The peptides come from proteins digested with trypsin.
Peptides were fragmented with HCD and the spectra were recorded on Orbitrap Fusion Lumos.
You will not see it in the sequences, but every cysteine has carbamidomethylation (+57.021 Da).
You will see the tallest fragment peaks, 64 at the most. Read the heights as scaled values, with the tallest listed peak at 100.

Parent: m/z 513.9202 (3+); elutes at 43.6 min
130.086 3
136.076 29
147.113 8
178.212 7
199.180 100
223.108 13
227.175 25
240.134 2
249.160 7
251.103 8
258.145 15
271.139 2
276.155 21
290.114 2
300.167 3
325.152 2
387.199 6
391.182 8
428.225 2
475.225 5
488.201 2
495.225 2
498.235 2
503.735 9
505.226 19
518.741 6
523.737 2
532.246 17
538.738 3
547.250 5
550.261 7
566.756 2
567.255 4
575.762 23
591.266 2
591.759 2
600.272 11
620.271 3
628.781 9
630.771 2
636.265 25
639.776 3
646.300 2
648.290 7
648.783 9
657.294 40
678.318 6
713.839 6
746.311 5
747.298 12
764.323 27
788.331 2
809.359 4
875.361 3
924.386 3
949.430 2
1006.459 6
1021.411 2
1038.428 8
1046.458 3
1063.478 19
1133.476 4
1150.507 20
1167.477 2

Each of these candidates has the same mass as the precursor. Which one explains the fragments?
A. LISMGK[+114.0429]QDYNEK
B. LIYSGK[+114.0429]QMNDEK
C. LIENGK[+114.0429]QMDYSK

Selected: B, LIYSGK[+114.0429]QMNDEK. Looking at matched b and y ions, we get 5 for A, 15 for B and 4 for C.

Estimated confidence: 99%
Annotation:
y1-NH3: 130.09
Y immonium: 136.08
y1: 147.11
a2: 199.18
internal YS-CO: 223.11
b2: 227.18
internal YS: 251.10
y2-H2O: 258.15
y2: 276.16
internal GK[+114.0429]: 300.17
internal SGK[+114.0429]: 387.20
y3: 391.18
internal GK[+114.0429]Q: 428.23
y4-NH3: 488.20
y7-NH3 2+: 495.23
y7 2+: 503.74
y4: 505.23
y8-NH3 2+: 523.74
y8 2+: 532.25
internal YSGK[+114.0429]: 550.26
y9-H2O 2+: 566.76
y9 2+: 575.76
y5: 636.27
y10-H2O 2+: 648.29
y10-NH3 2+: 648.78
y10 2+: 657.29
y11 2+: 713.84
y6-H2O: 746.31
y6-NH3: 747.30
y6: 764.32
y7: 1006.46
y8-NH3: 1046.46
y8: 1063.48
y9: 1150.51